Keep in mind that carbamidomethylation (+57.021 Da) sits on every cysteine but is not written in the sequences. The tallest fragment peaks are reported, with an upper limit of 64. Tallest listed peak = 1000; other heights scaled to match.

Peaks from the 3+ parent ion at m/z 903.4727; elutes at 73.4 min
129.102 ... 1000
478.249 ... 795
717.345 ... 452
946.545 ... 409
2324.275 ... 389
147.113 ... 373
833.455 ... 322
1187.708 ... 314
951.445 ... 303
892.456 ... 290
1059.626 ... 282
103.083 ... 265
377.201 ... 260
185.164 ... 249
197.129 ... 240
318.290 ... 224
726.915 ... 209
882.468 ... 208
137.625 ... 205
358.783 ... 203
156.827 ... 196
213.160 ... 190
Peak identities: y(1) +K at 147.113, y(3) +TE at 377.201, y(4) +T at 478.249, y(7) +EII at 833.455, y(8) +L at 946.545, y(9) +L at 1059.626, y(10) +Q at 1187.708, b(2) +VI at 213.160, b(6) at 717.345, b(8) +FS at 951.445, y(1)-H2O at 129.102, a(2) at 185.164, internal PV at 197.129
Candidate peptides:
1) VIGM[+15.9949]HYFSPVDKMQLLEIITTEK (confidence 90%)
Elemental formula: C123H198N28O36S2 | Calculated mass: 2707.3965 Da | Bond coverage: 10 of 22 | From protein: Trifunctional enzyme subunit alpha, mitochondrial (HADHA, P40939) | Residues: 494-516 | Precursor neutral mass: 2707.396 Da | Residues the ladder does not order: V1-I2, G3-Y6, F7-S8, P9-M13, E17-I19, T21-E22

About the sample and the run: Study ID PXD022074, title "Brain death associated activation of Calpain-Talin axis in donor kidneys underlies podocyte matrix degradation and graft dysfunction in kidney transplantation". The sample was sourced from Homo sapiens. Sample conditions: run type: fraction series; material: kidney cortex biopsy, pooled; fraction: gel slice 09. Protease used: trypsin. Instrument of acquisition: Q Exactive HF.